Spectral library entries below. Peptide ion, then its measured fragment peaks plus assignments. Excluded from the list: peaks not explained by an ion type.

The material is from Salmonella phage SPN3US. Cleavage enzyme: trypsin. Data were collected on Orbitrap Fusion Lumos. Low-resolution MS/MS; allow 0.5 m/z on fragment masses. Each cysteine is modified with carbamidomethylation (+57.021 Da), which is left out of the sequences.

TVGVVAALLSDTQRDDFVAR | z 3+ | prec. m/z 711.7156
120.17 12 Imm-F
157.18 8 y1-H2O
173.23 54 a2
175.17 16 y1
183.24 7 b2-H2O
201.18 26 b2
229.21 7 y2-NH3
258.15 22 b3
329.26 10 a4
357.25 11 b4
428.30 7 a5
492.30 9 y4
607.40 6 y5
655.59 9 y11^2
703.12 15 y12-H2O^2
768.37 7 y13^2
839.42 21 y15^2
888.85 20 y16^2
938.80 9 y17^2
967.40 100 y18^2
Confidence in the match: secure, 99%

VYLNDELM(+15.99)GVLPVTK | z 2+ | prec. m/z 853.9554
136.13 46 Imm-Y
147.12 16 y1
230.18 14 y2-H2O
235.18 55 a2
248.18 27 y2
263.17 54 b2
444.31 100 y4
445.35 12 y4 13C
557.36 31 y5
713.48 23 y7
714.44 9 y7 13C
860.52 17 y8
973.49 18 y9
974.58 12 y9 13C
Confidence in the match: secure, 99%

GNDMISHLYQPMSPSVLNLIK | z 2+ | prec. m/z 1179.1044
110.11 33 Imm-H
147.04 55 y1
260.15 50 y2
287.15 49 b3
373.28 43 y3
418.23 27 b4
487.30 71 y4
488.32 31 y4 13C
531.32 22 b5
542.40 23 y10-H2O^2
600.44 61 y5
727.31 54 a7
755.25 78 b7
840.40 62 a8
868.38 100 b8
870.73 54 y15^2
883.53 50 y8
970.58 27 y9
1031.39 60 b9
1159.43 85 b10
1198.62 84 y11
1199.67 77 y11 13C
Confidence in the match: secure, 99%

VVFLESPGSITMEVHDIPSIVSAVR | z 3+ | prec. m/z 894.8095
120.19 53 Imm-F
171.18 85 a2
175.17 20 y1
199.21 100 b2
328.21 16 b3-H2O or y3-NH3
346.21 59 b3
431.34 13 a4
432.29 14 y4
459.26 16 b4
531.29 13 y5
552.27 17 y15^3
827.46 14 y15^2
828.48 79 y8
884.29 13 y16^2
941.61 34 y9
955.87 12 y18^2
1004.47 52 y19^2
1047.98 17 y20^2
1056.62 26 y10
1057.67 12 y10 13C
1112.87 38 y21^2
1169.40 15 y22^2 or b22^2
1193.64 35 y11
1194.66 17 y11 13C
Confidence in the match: secure, 99%

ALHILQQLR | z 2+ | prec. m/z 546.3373
110.19 46 Imm-H
157.20 17 a2 or y1-H2O
175.23 25 y1
185.19 11 b2
288.29 14 y2
304.24 16 b3-H2O
322.28 59 b3
399.32 10 y3-NH3
416.34 13 y3
435.35 14 b4
454.36 100 y7^2
537.52 15 precursor-H2O^2
657.44 91 y5
770.51 67 y6
907.57 19 y7
Confidence in the match: secure, 99%